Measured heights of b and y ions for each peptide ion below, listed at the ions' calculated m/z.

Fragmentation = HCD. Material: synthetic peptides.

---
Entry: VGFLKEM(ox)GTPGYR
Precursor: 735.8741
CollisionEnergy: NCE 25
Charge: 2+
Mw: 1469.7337
mzs: [175.1190,304.1656,395.2037,417.2496,492.2565,527.7529,545.3446,584.2950,593.3042,650.3256,657.8292,674.3872,686.3399,797.3610,821.4226,878.4440,926.4036,979.4918,1054.4987,1167.5826,1296.6293]
intensities: [16,60,2,34,97,47,16,51,10,37,36,32,42,35,18,2,100,43,46,3,6]
ion: ["y(1)","b(3)","y(3)","b(4)","y(4)","y(9)^2","b(5)","y(10)^2","y(5)","y(6)","y(11)^2","b(6)","y(12)^2","y(7)","b(7)","b(8)","y(8)","b(9)","y(9)","y(10)","b(12)"]

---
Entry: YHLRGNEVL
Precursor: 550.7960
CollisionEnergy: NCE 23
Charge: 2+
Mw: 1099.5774
mzs: [132.1019,231.1703,301.1295,414.2136,435.7145,469.2643,485.2487,570.3147,687.3784,741.3791,800.4625,870.4217,969.4901]
intensities: [4,4,13,2,36,10,100,2,3,1,14,13,6]
ion: ["y(1)","y(2)","b(2)","b(3)","b(7)^2","y(8)^2","b(8)^2","b(4)","y(6)","b(6)","y(7)","b(7)","b(8)"]

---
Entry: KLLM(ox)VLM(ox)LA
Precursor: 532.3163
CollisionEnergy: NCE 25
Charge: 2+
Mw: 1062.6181
mzs: [203.1390,242.1863,350.1744,355.2704,357.7328,431.2505,463.2585,487.7925,502.3058,562.3269,601.3742,709.3623,714.4583,822.4464,861.4937,974.5777]
intensities: [42,2,15,5,20,95,7,17,8,3,17,4,33,1,100,9]
ion: ["y(2)","b(2)","y(3)","b(3)","b(6)^2","b(7)^2","y(4)","b(8)^2","b(4)","y(5)","b(5)","y(6)","b(6)","y(7)","b(7)","b(8)"]

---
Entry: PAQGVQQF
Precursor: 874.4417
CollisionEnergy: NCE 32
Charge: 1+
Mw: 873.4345
mzs: [166.0863,169.0972,294.1448,297.1557,354.1772,422.2034,453.2456,578.2933,581.3042,706.3519,709.3628]
intensities: [16,12,16,98,100,16,71,8,54,8,31]
ion: ["y(1)","b(2)","y(2)","b(3)","b(4)","y(3)","b(5)","y(5)","b(6)","y(6)","b(7)"]